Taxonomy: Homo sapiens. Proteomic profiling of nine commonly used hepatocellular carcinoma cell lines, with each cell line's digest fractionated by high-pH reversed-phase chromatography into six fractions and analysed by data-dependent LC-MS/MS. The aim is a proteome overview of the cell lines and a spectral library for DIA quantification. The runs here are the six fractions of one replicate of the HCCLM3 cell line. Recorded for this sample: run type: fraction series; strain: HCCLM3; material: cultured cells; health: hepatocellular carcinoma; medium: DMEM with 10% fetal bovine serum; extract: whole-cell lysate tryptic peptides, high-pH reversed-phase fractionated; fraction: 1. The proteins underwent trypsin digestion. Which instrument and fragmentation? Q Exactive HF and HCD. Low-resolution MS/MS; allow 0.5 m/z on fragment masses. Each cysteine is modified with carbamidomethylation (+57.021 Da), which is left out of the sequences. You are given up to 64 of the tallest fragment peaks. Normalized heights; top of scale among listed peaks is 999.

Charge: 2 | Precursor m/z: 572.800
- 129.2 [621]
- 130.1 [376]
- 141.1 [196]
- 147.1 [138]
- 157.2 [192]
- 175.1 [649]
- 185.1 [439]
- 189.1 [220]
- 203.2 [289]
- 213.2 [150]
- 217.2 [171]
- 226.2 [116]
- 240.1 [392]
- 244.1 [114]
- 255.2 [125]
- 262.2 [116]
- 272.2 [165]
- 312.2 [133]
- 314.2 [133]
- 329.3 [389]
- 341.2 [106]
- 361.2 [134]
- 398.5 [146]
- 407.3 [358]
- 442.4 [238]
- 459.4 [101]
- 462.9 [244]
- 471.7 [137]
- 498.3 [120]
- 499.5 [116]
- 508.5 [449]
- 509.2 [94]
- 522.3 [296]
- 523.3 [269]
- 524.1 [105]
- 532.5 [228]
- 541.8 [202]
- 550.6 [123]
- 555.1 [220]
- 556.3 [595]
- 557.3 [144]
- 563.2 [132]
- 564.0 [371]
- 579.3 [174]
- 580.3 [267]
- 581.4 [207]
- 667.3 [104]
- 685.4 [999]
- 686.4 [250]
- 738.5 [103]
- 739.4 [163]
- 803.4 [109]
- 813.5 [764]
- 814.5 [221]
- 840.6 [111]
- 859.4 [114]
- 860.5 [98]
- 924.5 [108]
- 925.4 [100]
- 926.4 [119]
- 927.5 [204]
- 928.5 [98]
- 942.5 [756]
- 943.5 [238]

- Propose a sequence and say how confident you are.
  * TTEKENLGPR [99%]

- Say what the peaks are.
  {"157.2": "y(1)-H2O", "175.1": "y(1) or a(2)", "185.1": "b(2)-H2O", "203.2": "b(2)", "272.2": "y(2)", "312.2": "y(3)-NH3", "314.2": "b(3)-H2O", "329.3": "y(3)", "407.3": "y(7)^2+", "442.4": "y(4)", "522.3": "y(9)^2+", "556.3": "y(5)", "557.3": "y(5) M+1", "564.0": "precursor-H2O^2+", "685.4": "y(6)", "686.4": "y(6) M+1", "813.5": "y(7)", "814.5": "y(7) M+1", "942.5": "y(8)", "943.5": "y(8) M+1"}